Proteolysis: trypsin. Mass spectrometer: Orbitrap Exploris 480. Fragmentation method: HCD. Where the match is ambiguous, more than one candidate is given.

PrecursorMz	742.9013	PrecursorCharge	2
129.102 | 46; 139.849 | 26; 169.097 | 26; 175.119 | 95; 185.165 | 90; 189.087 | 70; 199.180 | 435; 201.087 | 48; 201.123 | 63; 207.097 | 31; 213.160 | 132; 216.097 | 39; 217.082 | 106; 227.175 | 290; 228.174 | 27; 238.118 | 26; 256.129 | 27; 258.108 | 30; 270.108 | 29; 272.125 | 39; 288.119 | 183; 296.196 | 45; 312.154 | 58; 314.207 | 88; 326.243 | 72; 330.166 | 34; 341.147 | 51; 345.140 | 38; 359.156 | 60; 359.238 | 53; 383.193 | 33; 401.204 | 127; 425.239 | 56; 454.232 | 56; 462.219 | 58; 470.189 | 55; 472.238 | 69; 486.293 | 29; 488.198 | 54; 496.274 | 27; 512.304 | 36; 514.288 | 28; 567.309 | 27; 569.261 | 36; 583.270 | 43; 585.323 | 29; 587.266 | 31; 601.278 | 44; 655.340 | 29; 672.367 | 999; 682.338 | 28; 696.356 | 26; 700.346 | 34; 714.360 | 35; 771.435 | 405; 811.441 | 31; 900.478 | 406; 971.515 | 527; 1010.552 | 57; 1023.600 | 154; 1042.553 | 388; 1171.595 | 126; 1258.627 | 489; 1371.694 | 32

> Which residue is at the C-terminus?
Arginine [R].

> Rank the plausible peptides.
ILSEAAEVPSEAIR
Probability: 0.99
Alternative assignments: -

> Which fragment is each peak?
175.119 y1
189.087 int. SE-CO
199.180 a2
201.087 int. EA
201.123 int. LS
217.082 int. SE
227.175 b2
270.108 int. SEA-H2O
272.125 int. EAA
288.119 int. SEA
296.196 b3-H2O
312.154 int. LSE-H2O
314.207 b3
330.166 int. LSE
359.156 int. SEAA
359.238 y3
401.204 int. LSEA
425.239 b4-H2O
486.293 a5
496.274 b5-H2O
514.288 b5
567.309 b6-H2O
585.323 b6
655.340 y6-NH3
672.367 y6
696.356 b7-H2O
714.360 b7
771.435 y7
900.478 y8
971.515 y9
1042.553 y10
1171.595 y11
1258.627 y12

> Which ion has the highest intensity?
m/z 672.367 represents y6, namely the last 6 residues (PSEAIR), charge 1+.

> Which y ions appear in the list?
y1, y3, y6, y7, y8, y9, y10, y11 and y12.

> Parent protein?
Replicative DNA helicase (Pden_4469, A1BAI9), residues 282 to 295.